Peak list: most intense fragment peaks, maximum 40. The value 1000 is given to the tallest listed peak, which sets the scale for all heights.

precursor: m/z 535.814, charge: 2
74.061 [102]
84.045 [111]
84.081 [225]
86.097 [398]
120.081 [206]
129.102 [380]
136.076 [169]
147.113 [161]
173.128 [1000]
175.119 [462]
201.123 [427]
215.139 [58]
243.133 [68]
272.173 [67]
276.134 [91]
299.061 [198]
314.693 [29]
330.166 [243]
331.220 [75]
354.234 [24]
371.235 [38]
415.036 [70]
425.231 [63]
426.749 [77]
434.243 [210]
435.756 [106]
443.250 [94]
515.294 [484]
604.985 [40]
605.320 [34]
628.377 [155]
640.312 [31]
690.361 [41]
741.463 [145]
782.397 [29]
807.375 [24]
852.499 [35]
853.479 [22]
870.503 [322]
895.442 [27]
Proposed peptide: TVELLPKDR - firm, 99%
PTMs: none | Cleavages seen: 5 of 8 | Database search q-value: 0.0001 | Protein match: Probable JmjC domain-containing histone demethylation protein 2C (Jmjd1c, Q69ZK6) | Protein positions: 309-317 | Taxon: Mus musculus | Observed mass: 1069.613 Da
Peak annotations:
| m/z | ion |
|---|---|
| 175.119 | y1+ |
| 515.294 | y4+ |
| 628.377 | y5+ |
| 314.693 | y5++ |
| 741.463 | y6+ |
| 371.235 | y6++ |
| 870.503 | y7+ |
| 435.756 | y7++ |
| 201.123 | b2+ |
| 330.166 | b3+ |
| 443.250 | b4+ |
| 852.499 | y7-H2O+ |
| 853.479 | y7-NH3+ |
| 426.749 | y7-H2O++ |
| 74.061 | a1+ |
| 173.128 | a2+ |
| 215.139 | int EL-CO |
| 243.133 | int EL |
| 84.045 | imm(E-H2O) |
| 84.081 | imm(K-NH3) |
| 86.097 | imm(L/I) |

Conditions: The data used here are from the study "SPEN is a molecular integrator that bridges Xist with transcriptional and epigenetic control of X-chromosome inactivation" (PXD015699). Species: Mus musculus. Sample details: material: nuclear extract; extract: GFP-trap immunoprecipitate. The proteins were cleaved with trypsin. The instrument in this experiment was Q Exactive HF-X; ions were fragmented by HCD.